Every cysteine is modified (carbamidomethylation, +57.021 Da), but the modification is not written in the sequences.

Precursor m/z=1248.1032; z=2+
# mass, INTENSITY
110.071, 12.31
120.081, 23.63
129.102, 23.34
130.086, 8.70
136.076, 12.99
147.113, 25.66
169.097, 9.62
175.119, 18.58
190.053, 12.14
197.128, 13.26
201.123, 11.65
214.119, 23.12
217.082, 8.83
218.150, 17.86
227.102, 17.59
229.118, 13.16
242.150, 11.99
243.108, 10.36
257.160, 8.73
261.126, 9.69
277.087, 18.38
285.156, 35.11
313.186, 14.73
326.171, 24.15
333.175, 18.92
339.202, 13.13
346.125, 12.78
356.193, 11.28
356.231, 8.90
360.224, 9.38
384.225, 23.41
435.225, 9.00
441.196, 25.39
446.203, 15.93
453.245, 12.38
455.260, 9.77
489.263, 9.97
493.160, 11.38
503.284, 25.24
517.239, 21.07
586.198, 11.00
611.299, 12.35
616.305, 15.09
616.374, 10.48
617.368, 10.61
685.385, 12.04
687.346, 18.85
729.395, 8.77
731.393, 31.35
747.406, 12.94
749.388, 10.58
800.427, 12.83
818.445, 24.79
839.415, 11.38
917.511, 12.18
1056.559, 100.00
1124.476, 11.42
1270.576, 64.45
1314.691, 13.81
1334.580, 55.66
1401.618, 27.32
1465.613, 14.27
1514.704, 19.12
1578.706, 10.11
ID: AAAAVASYLVLMPEDEDM[Oxidation]LENVK 99%
Mods: oxidation on M18; Bond coverage: 12 of 22; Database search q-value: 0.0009; Order not fixed by the main ion series: S7-L9, P13-D17, M18-L19, N21-V22
Fragment ions: 1270.576 = y11-CH4SO, 1334.580 = y11, 285.156 = b4, 1401.618 = y12-CH4SO, 147.113 = y1, 818.445 = b9, 384.225 = b5, 129.102 = y1-H2O, 214.119 = b3, 1514.704 = y13-CH4SO, 687.346 = b8-H2O, 313.186 = int. AAAV, 1465.613 = y12, 136.076 = Imm-Y, 800.427 = b9-H2O, 917.511 = b10, 685.385 = y6-CH4SO, 242.150 = int. AAV, 586.198 = int. PEDED, 749.388 = y6, 1578.706 = y13, 489.263 = y4, 455.260 = b6, 360.224 = y3, 435.225 = int. ASYL, 356.231 = a5, 257.160 = a4, 130.086 = y1-NH3

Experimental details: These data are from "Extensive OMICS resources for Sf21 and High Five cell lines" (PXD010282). The study covers Spodoptera frugiperda and Trichoplusia ni. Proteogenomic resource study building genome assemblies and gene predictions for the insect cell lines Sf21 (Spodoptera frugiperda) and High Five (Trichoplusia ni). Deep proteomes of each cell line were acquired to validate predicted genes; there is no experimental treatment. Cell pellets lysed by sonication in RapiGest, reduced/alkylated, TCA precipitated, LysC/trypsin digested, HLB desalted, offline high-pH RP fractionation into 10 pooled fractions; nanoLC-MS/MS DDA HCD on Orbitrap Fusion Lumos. Enzyme: trypsin. Fragment peaks have been charge-reduced to 1+ wherever their charge could be determined.